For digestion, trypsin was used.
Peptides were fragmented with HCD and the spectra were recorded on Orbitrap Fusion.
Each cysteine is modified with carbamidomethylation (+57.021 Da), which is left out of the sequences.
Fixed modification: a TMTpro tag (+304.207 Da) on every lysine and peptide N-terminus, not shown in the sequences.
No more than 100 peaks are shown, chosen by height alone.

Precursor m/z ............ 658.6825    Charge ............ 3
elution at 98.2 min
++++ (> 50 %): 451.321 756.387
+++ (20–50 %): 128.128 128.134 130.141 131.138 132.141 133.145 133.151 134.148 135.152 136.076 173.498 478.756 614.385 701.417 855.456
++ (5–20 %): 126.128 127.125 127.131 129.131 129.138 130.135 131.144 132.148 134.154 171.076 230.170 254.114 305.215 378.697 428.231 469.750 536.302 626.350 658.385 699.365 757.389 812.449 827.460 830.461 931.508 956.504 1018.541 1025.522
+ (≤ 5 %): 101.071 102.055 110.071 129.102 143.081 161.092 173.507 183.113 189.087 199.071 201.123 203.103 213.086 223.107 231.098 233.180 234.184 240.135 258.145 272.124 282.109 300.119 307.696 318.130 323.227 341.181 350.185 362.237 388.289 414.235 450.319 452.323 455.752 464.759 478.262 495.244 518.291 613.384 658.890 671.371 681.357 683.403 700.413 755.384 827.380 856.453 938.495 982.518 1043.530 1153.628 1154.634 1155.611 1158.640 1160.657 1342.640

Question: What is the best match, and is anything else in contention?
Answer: GSSYGVTSTESYK
Posterior probability: 0.99

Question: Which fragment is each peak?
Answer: 756.387 (b5), 451.321 (y1), 701.417 (y3), 855.456 (b6), 135.152 (reporter), 614.385 (y2), 133.151 (reporter), 133.145 (reporter), 128.128 (reporter), 131.138 (reporter), 132.141 (reporter), 136.076 (immonium Y), 130.141 (reporter), 134.148 (reporter), 128.134 (reporter), 536.302 (b3), 129.131 (reporter), 134.154 (reporter), 127.131 (reporter), 699.365 (b4), 131.144 (reporter), 830.461 (y4), 127.125 (reporter), 827.460 (a6), 132.148 (reporter), 130.135 (reporter), 956.504 (b7), 126.128 (reporter), 129.138 (reporter), 171.076 (int(TS-18)), 757.389 (b5 isotope), 1018.541 (y6), 305.215 (cleaved tag), 931.508 (y5), 1025.522 (b8-18), 812.449 (y4-18), 671.371 (a4), 231.098 (int(TE)), 203.103 (int(TE-28)), 258.145 (int(GVT)), 300.119 (int(STE-18)), 161.092 (int(TS-28)), 189.087 (int(TS)), 102.055 (immonium E), 938.495 (b7-18), 1342.640 (b11-18), 201.123 (int(VT)), 240.135 (int(GVT-18)), 518.291 (b3-18), 307.696 (y2(2+)), 452.323 (y1 isotope), 183.113 (int(VT-18)), 318.130 (int(STE)), 856.453 (b6 isotope), 683.403 (y3-18), 1043.530 (b8), 681.357 (b4-18), 362.237 (b1), 213.086 (int(TE-18))

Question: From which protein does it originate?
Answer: RNA-binding protein 10 (Rbm10, Q99KG3), residues 903 to 915.

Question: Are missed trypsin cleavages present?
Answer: There are none.

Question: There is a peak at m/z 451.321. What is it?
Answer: mz=451.321; ion=y1; description=the last residue (K), charge 1+